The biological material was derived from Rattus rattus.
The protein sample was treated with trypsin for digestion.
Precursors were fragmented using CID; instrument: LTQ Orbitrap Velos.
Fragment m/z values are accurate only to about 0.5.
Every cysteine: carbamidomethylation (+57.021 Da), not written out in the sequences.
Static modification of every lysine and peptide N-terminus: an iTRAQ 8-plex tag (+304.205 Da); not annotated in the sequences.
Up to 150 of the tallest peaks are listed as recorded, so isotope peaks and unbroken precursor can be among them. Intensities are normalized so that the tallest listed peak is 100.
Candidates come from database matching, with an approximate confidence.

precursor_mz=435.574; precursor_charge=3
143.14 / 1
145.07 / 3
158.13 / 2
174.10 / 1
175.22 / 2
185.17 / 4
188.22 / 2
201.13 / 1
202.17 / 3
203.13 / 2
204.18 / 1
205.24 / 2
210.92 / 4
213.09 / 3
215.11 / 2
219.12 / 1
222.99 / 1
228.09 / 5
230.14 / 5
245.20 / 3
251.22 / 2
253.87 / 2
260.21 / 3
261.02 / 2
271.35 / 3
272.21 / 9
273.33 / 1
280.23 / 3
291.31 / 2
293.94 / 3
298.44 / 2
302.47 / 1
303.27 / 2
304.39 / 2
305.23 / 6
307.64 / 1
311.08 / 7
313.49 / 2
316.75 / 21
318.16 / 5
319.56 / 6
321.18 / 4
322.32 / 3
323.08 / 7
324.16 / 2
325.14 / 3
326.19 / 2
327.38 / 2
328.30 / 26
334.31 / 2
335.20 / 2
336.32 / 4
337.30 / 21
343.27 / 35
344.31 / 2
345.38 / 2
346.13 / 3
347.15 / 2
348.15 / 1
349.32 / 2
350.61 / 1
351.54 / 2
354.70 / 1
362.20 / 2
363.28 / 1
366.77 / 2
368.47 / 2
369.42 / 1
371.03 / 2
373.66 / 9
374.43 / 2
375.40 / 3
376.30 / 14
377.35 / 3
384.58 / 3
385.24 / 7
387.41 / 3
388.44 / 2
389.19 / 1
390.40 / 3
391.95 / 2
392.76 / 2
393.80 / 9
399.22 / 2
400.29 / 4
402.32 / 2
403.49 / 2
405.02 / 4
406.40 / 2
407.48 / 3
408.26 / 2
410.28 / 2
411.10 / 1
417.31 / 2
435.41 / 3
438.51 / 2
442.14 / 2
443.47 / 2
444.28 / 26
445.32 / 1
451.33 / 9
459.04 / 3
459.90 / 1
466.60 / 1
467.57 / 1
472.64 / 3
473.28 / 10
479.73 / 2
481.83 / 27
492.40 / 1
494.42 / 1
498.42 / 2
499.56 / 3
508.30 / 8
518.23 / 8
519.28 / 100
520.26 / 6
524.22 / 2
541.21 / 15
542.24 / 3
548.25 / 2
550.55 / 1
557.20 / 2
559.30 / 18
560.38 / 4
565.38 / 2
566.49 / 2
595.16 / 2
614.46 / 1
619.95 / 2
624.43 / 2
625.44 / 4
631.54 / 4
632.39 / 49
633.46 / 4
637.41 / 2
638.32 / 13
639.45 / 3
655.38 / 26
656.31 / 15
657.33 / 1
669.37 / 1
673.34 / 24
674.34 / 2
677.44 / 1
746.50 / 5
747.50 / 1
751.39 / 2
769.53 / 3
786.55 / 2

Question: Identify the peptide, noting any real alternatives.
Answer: DVLNDTAPR, almost certain

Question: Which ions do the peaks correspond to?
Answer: b_2 519.28 | b_3 632.39 | y_3 343.27 | b_6++ 481.83 | y_6-H2O++ 328.30 | y_6-H2O 655.38 | y_4 444.28 | y_6 673.34 | b_3++ 316.75 | y_6++ 337.30 | y_5 559.30 | y_2 272.21 | b_4++ 373.66 | y_7++ 393.80 | b_2 isotope 520.26 | b_4 746.50 | y_5 isotope 560.38 | b_3 isotope 633.46 | y_6 isotope 674.34 | b_4 isotope 747.50 | y_4 isotope 445.32

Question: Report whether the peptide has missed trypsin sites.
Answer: Missed sites: 0.

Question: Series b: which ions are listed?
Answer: b2, b3, b4 and b6.

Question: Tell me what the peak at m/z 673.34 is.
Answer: The ion y_6 accounts for m/z 673.34: the last 6 residues (NDTAPR), charge 1+.